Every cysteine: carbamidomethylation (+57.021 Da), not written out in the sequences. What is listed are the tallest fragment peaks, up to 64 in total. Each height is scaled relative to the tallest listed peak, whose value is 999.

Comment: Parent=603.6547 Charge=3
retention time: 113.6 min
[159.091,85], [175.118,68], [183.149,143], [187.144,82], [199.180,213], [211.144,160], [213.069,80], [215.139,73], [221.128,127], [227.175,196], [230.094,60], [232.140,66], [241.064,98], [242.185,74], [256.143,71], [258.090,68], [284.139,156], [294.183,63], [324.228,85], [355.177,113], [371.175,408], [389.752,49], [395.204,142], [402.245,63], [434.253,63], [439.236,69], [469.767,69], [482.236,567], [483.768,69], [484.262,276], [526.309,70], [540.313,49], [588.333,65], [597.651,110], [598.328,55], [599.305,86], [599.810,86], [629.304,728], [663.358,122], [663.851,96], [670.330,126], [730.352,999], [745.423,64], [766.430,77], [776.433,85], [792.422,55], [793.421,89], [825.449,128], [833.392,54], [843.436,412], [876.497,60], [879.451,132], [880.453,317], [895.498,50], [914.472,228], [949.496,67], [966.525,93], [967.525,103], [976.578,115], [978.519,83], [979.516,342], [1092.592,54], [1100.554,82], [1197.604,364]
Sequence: CPLLKPWALTFSYGR [0.99]
Mods: only the fixed ones
Chemical formula: C86H129N21O20S
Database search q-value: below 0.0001
Protein: Fructose-bisphosphate aldolase A (ALDOA, P04075)
Protein positions: 290-304
Marked peaks:
mz,ion
159.091,W immonium
175.118,y1+
183.149,int. PL-CO
187.144,int. LT-CO
199.180,int. LL-CO
211.144,int. PL
215.139,int. LT
227.175,int. LL
230.094,a2+
232.140,y2+
242.185,int. LK
256.143,int. PW-CO
258.090,b2+
284.139,int. PW
324.228,int. PLL
355.177,int. PWA
371.175,b3+
395.204,y3+
439.236,b7-H2O++
482.236,y4+
483.768,b8++
484.262,b4+
540.313,b9++
597.651,precursor-H2O+++
599.305,y10++
599.810,y10++ 13C
629.304,y5+
663.358,y11++
730.352,y6+
776.433,y13++
843.436,y7+
914.472,y8+
949.496,b8-NH3+
966.525,b8+
967.525,b8+ 13C
1100.554,y9+
1197.604,y10+

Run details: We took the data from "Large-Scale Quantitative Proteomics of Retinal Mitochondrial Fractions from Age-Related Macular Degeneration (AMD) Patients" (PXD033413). The sample material stems from Homo sapiens. Conditions of this sample: material: retinal pigment epithelium, organelle-enriched fraction; clinical group: early AMD (Minnesota Grading System stage 2). The proteins underwent trypsin digestion. Tandem mass spectra were obtained on Orbitrap Fusion Lumos.